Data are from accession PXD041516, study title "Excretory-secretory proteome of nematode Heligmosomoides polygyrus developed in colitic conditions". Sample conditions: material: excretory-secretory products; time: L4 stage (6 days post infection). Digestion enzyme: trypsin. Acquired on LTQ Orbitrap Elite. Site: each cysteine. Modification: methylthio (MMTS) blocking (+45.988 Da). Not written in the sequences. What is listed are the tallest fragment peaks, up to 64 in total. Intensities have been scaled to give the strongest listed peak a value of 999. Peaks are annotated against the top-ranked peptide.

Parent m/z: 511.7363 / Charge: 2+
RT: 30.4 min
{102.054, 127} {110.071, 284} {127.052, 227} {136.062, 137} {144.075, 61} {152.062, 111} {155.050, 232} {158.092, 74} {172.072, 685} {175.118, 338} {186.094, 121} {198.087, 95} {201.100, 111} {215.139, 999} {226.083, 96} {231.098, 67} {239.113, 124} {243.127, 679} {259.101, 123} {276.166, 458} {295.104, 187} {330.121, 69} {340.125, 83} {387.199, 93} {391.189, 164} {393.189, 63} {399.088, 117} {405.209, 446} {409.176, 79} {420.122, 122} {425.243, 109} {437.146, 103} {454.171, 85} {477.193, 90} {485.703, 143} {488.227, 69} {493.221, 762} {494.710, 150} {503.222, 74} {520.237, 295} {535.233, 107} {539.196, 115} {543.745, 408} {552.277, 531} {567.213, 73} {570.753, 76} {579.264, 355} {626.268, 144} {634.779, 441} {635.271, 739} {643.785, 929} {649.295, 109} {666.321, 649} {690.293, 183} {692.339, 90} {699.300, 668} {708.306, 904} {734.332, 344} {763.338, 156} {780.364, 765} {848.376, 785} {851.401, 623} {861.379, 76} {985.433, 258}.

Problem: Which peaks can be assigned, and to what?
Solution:
mz,ion
102.054,Imm-E
144.075,a2
158.092,y1-NH3
172.072,b2
175.118,y1
226.083,b3-NH3
276.166,y2
340.125,b4-NH3
387.199,y3-H2O
405.209,y3
454.171,b5-NH3
503.222,prec-NH3++
552.277,y4
649.295,y5-NH3
666.321,y5
763.338,y6-NH3
780.364,y6
851.401,y7

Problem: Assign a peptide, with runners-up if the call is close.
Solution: GNANNFETR
Conf.: near certain, 99%
Looks chimeric with: LEEATHNVDESER [z=3] - y4 520.237, y6 734.332, y7 848.376, y8 985.433